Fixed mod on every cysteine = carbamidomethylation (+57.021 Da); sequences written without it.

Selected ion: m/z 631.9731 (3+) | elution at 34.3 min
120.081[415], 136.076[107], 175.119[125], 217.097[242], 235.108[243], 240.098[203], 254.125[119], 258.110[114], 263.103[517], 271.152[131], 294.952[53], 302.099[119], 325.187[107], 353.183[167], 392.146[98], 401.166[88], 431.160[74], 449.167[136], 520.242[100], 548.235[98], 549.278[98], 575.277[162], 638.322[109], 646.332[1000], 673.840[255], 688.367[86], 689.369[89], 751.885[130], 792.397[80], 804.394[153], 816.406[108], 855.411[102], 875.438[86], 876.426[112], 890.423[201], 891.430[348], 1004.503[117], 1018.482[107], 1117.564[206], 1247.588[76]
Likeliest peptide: FDEGVASAPEVVDM(+15.99)QKR
ID confidence: 99%
Also possible: -
PTMs: oxidation on M14
Formula: C80H128N22O29S
Theoretical neutral mass: 1892.8938 Da
Share of listed intensity explained: 42%
Bond coverage: 8 of 16
Protein: Activating signal cointegrator 1 complex subunit 2 (ASCC2, Q9H1I8)
Location: 102-118
Protein's organism: Homo sapiens
Precursor neutral mass: 1892.897 Da
Annotation: imm. F at 120.081, y1 at 175.119, a2 at 235.108, b2 at 263.103, int(DEG) at 302.099, b3 at 392.146, int(DEGV) at 401.166, b4-H2O at 431.160, b4 at 449.167, a5 at 520.242, b5 at 548.235, y11++ at 638.322, y12++ at 673.840, y14++ at 751.885, y6 at 792.397, y15++ at 816.406, y9 at 1117.564

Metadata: Sample species: Homo sapiens. The enzyme used for digestion was trypsin. Fragmentation by HCD.